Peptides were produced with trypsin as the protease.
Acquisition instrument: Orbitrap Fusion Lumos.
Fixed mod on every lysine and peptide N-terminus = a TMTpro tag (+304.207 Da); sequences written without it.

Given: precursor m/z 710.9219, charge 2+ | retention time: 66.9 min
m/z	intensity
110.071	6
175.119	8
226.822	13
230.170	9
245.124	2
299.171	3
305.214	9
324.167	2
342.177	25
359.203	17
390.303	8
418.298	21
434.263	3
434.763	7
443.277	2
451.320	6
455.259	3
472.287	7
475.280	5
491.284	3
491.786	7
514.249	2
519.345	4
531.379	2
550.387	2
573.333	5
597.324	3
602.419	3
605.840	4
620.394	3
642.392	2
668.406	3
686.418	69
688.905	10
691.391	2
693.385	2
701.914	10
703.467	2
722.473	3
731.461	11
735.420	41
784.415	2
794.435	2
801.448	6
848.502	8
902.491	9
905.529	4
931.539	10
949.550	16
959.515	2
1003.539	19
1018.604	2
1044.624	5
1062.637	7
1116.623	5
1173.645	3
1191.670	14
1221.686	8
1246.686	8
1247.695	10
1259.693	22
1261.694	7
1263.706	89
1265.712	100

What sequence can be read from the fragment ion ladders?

The precursor at m/z 710.9219, charge 2+, has a neutral mass of 1419.829 Da.

Stepping through the y ions from the C-terminus, beginning from water plus a proton (19.018):
y1 175.119: +156.101 = R
y3 359.203: +184.084 = tentatively P + S, order unknown
y4 472.287: +113.084 = L/I
y5 573.333: +101.046 = T
y6 686.418: +113.085 = L/I
y7 801.448: +115.030 = D
y8 902.491: +101.043 = T
y9 1003.539: +101.048 = T
Delta (MH+ - last y): 417.30 = L/I with the terminal +304.21

b series | from N-terminus | start H+ (1.007):
b1 418.298: +417.291 = L/I with the terminal +304.21
b2 519.345: +101.047 = T
b3 620.394: +101.049 = T
b4 735.420: +115.026 = D
b5 848.502: +113.082 = L/I
b6 949.550: +101.048 = T
b7 1062.637: +113.087 = L/I
Final b -> MH+ less water: 340.19 = a gap, left open

Sequence with mass gaps: LTTDLTL(184.084 Da)R. Leu and Ile weigh the same, so both are written L.

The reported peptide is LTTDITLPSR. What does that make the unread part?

- PS: calculated 184.085, observed 184.084
Its calculated mass is 1419.826 Da, and the precursor gives 1419.829.

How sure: 0.99
Matched peaks: 175.119 [y1], 245.124 [y2-NH3], 305.214 [cleaved tag], 342.177 [y3-NH3], 359.203 [y3], 390.303 [a1], 418.298 [b1], 455.259 [y4-NH3], 472.287 [y4], 519.345 [b2], 573.333 [y5], 620.394 [b3], 668.406 [y6-H2O], 686.418 [y6], 701.914 [precursor-H2O++], 735.420 [b4], 784.415 [y7-NH3], 801.448 [y7], 848.502 [b5], 902.491 [y8], 931.539 [b6-H2O], 949.550 [b6], 1003.539 [y9], 1044.624 [b7-H2O], 1062.637 [b7]